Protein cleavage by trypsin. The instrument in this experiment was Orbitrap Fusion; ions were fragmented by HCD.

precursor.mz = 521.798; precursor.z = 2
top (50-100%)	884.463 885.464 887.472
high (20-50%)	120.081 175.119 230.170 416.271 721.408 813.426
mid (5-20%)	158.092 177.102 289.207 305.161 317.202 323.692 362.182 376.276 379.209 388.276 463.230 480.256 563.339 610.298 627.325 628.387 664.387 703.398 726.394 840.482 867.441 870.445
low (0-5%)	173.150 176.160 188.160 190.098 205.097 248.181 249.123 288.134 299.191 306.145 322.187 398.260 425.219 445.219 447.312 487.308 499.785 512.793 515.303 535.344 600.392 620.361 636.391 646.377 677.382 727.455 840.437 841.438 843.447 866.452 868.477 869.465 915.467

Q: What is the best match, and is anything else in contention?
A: {"(tmt)-SVFTGFR": "99%"}

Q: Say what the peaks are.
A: 120.081 is imm(F); 158.092 is y1-NH3; 175.119 is y1; 230.170 is cleaved tag; 288.134 is FTG-H2O internal; 289.207 is a1; 305.161 is y2-NH3; 306.145 is FTG internal; 317.202 is b1; 322.187 is y2; 362.182 is y3-NH3; 379.209 is y3; 388.276 is a2; 398.260 is b2-H2O; 416.271 is b2; 463.230 is y4-NH3; 480.256 is y4; 512.793 is precursor-H2O 2+; 535.344 is a3; 563.339 is b3; 610.298 is y5-NH3; 627.325 is y5; 636.391 is a4; 646.377 is b4-H2O; 664.387 is b4; 703.398 is b5-H2O; 721.408 is b5; 726.394 is y6; 840.482 is a6; 868.477 is b6

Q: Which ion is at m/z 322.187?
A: At m/z 322.187 the ion is y2, which denotes the last 2 residues (FR), charge 1+.